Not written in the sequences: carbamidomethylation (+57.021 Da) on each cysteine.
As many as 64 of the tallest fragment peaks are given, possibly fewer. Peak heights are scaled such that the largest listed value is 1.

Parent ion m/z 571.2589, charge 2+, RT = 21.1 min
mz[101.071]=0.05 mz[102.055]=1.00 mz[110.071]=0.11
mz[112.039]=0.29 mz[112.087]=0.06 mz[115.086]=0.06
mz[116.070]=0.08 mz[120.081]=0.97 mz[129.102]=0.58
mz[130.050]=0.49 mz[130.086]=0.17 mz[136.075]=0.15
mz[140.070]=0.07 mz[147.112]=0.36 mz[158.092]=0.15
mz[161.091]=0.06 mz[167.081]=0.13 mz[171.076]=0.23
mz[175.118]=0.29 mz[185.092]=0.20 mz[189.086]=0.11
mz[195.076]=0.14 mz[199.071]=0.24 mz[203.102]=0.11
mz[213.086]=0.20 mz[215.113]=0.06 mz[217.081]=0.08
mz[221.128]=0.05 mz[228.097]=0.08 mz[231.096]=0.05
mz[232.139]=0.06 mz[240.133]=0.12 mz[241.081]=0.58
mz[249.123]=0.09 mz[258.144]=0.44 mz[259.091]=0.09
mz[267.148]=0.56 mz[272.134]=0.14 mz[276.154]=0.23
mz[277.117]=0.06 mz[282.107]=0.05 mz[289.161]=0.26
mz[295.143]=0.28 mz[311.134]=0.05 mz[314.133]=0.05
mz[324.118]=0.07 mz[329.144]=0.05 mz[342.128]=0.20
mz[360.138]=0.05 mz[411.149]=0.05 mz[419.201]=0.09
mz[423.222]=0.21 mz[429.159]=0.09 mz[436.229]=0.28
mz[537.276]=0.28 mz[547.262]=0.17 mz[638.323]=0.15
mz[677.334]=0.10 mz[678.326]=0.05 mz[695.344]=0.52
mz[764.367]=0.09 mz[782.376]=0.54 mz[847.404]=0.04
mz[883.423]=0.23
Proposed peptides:
  [+42.0106]-SETSGTTFGGR - high, 99%
Modified residues: acetylation on the N-terminus | Elemental formula: C46H72N14O20 | Theoretical neutral mass: 1140.5047 Da | Mass error: -1.3 ppm | Bonds covered: 10 of 10 | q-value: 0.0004 | Protein: Coagulation factor XIII A chain (F13A1, F6UZI2) | Residues: 2-12
Peak identities:
102.055 → a1
112.087 → imm R-NH3
120.081 → imm F
130.050 → b1
158.092 → y1-NH3
161.091 → int. TS-CO
171.076 → int. TS-H2O
175.118 → y1
185.092 → int. TT-H2O
189.086 → int. TS
203.102 → int. TT
215.113 → y2-NH3
221.128 → int. TF-CO
231.096 → a2
232.139 → y2
241.081 → b2-H2O
249.123 → int. TF
259.091 → b2
272.134 → y3-NH3
289.161 → y3
342.128 → b3-H2O
360.138 → b3
419.201 → y4-NH3
429.159 → b4-H2O
436.229 → y4
537.276 → y5
638.323 → y6
677.334 → y7-H2O
695.344 → y7
764.367 → y8-H2O
782.376 → y8
883.423 → y9

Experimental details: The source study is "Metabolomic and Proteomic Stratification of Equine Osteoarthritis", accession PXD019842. The sample was obtained from Equus caballus. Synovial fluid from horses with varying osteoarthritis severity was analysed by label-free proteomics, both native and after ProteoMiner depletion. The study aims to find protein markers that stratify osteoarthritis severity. Sample conditions: material: synovial fluid; extract: ProteoMiner depleted. The peptides come from proteins digested with trypsin. The instrument in this experiment was Q Exactive.